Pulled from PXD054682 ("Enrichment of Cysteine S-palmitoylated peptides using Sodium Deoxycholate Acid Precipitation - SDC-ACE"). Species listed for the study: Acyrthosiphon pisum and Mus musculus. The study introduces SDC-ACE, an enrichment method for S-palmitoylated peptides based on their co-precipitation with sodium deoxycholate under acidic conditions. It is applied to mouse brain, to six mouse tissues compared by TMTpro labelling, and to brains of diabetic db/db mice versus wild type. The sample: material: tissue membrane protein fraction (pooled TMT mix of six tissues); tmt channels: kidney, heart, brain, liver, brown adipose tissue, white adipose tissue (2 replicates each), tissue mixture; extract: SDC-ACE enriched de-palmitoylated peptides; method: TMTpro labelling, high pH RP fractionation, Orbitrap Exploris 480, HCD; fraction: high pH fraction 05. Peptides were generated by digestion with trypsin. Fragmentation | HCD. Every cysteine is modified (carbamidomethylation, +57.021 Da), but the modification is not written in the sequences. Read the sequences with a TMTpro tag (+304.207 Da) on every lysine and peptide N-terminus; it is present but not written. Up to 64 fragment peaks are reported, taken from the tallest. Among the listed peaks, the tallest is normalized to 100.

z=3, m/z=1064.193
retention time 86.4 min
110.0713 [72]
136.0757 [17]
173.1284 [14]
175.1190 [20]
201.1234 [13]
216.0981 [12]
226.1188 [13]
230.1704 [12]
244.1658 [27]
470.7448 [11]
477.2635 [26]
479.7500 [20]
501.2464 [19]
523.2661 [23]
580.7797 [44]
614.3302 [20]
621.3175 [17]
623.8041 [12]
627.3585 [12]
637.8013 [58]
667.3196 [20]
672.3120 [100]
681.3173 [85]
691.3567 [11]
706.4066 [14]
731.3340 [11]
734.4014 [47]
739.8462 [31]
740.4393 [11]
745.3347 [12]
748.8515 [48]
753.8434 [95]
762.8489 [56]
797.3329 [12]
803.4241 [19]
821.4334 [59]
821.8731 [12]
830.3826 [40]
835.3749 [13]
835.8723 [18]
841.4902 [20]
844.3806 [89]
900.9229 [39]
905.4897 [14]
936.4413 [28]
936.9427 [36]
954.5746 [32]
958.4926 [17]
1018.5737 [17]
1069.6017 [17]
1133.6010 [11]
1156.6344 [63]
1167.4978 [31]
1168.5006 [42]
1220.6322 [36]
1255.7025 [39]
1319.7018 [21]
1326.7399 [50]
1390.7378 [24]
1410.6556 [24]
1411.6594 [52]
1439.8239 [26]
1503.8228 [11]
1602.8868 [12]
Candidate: GDSGLSHSDNSYYLAVSDLTLLM[+15.9949]QQR, 99%
Mods: oxidation on M23 | Chemical formula: C130[13C]7H217N35[15N]2O48S | Monoisotopic mass: 3189.5573 Da | Explained intensity: 77% | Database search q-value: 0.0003 | Protein match: Cytochrome P450 4B1 (Cyp4b1, Q64462) | Location: 200-225 | Protein's organism: Mus musculus | Order taken from the database: G1-D2, S3-G4, T20-L21, L22-Q25
Peak labels:
175.1190 → y1+
691.3567 → y5+
905.4897 → y7+
1018.5737 → y8+
1133.6010 → y9+
1220.6322 → y10+
1319.7018 → y11+
1390.7378 → y12+
1503.8228 → y13+
477.2635 → b2+
621.3175 → b4+
734.4014 → b5+
821.4334 → b6+
958.4926 → b7+
479.7500 → b7++
523.2661 → b8++
580.7797 → b9++
637.8013 → b10++
681.3173 → b11++
762.8489 → b12++
844.3806 → b13++
900.9229 → b14++
936.4413 → b15++
627.3585 → y5-CH4SO+
740.4393 → y6-CH4SO+
841.4902 → y7-CH4SO+
954.5746 → y8-CH4SO+
1069.6017 → y9-CH4SO+
1156.6344 → y10-CH4SO+
1255.7025 → y11-CH4SO+
1326.7399 → y12-CH4SO+
1439.8239 → y13-CH4SO+
1602.8868 → y14-CH4SO+
803.4241 → b6-H2O+
470.7448 → b7-H2O++
672.3120 → b11-H2O++
753.8434 → b12-H2O++
835.3749 → b13-H2O++
835.8723 → b13-NH3++
706.4066 → a5+
173.1284 → internal-LS-CO
201.1234 → internal-LS
110.0713 → imm(H)
136.0757 → imm(Y)
936.9427 → b15++ iso1